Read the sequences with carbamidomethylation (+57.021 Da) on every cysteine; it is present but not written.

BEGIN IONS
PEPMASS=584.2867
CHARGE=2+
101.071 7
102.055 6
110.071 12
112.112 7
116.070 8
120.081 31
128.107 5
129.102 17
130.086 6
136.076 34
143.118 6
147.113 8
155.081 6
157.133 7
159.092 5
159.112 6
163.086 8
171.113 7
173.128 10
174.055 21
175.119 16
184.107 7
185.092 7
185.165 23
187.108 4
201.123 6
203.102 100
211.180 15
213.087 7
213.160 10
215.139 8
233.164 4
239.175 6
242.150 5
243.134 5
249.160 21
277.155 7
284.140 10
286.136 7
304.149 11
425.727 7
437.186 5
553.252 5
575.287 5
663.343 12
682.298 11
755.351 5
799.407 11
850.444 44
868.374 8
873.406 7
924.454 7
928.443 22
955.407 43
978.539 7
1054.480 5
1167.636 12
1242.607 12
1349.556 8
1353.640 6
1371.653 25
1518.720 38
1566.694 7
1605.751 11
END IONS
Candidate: IVSWEFCAR
Reliability: 99%
PTMs: only the fixed ones; Error: +3.9 ppm; Backbone bonds with an ion: 6 of 8
Explained peaks: 175.119 [y1], 553.252 [y4], 682.298 [y5], 868.374 [y6], 955.407 [y7], 1054.480 [y8], 213.160 [b2], 185.165 [a2], 102.055 [immonium E], 120.081 [immonium F], 159.092 [immonium W]

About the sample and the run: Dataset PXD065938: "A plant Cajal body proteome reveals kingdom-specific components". Biological source: Nicotiana benthamiana. The enzyme used for digestion was trypsin. Fragment peaks have been charge-reduced to 1+ wherever their charge could be determined.